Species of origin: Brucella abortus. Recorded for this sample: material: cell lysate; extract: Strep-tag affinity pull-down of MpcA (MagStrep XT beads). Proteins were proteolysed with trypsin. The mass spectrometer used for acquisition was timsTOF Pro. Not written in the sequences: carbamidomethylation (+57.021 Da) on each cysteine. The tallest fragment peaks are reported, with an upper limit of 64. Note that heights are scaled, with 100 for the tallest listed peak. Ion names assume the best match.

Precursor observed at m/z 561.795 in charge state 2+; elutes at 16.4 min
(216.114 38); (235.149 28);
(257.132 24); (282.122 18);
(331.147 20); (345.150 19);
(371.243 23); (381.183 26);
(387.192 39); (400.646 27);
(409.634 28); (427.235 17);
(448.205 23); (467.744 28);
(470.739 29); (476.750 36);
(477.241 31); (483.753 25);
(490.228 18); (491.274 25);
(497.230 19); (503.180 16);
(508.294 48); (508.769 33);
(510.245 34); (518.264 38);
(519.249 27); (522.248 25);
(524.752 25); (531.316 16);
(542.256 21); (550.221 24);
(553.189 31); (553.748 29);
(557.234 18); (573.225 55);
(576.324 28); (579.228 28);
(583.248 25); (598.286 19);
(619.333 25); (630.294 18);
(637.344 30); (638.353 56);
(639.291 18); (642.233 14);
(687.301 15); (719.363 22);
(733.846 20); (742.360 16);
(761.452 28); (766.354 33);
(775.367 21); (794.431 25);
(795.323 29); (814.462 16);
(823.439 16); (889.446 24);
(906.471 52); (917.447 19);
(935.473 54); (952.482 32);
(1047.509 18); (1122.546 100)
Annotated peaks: {"371.243": "y3 +PVR", "508.294": "y4 +H", "637.344": "y5 +E", "823.439": "y7 +SV", "952.482": "y8 +E", "476.750": "y8++", "387.192": "b4", "491.274": "y4-NH3", "619.333": "y5-H2O", "935.473": "y8-NH3", "467.744": "y8-H2O++"}
Match: GLESVEHPVR
Conf.: strong
Formula: C48H79N15O16; From protein: YicC family protein (BruAb1_0485, Q57EQ4); Position in protein: 46-55; Species: Brucella abortus